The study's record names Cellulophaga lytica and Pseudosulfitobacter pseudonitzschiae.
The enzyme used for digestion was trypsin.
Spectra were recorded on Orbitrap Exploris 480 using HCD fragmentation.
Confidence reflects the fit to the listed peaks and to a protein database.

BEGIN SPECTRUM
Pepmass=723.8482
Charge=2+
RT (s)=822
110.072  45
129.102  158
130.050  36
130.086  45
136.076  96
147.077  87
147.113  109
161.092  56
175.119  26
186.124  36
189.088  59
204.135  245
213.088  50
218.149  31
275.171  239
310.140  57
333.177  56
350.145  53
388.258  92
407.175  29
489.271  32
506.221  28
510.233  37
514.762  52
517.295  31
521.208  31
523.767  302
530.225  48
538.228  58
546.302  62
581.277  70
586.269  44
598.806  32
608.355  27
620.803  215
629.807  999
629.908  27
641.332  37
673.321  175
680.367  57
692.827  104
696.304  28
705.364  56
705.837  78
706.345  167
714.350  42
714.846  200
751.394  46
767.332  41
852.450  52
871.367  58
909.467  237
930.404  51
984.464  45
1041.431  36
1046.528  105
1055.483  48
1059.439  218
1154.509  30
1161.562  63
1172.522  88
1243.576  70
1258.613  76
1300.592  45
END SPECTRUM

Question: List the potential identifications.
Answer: TSPDHGTAYEIAGK
Probability: 99%
Alternatives: none found

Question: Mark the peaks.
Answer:
- immonium H, 110.072
- y1-H2O, 129.102
- y1-NH3, 130.086
- immonium Y, 136.076
- y1, 147.113
- a2, 161.092
- y2-H2O, 186.124
- b2, 189.088
- y2, 204.135
- PD internal, 213.088
- y3, 275.171
- PDH internal, 350.145
- y4, 388.258
- a5, 510.233
- y10-H2O++, 514.762
- y5, 517.295
- y10++, 523.767
- b10++, 530.225
- b5, 538.228
- y11++, 581.277
- y12-H2O++, 620.803
- y12++, 629.807
- y13++, 673.321
- y6, 680.367
- b7, 696.304
- precursor-H2O++, 714.846
- y7, 751.394
- b8, 767.332
- y8, 852.450
- y9, 909.467
- b9, 930.404
- b10-H2O, 1041.431
- y10, 1046.528
- b10, 1059.439
- b11-H2O, 1154.509
- y11, 1161.562
- b11, 1172.522
- b12, 1243.576
- y12, 1258.613
- b13, 1300.592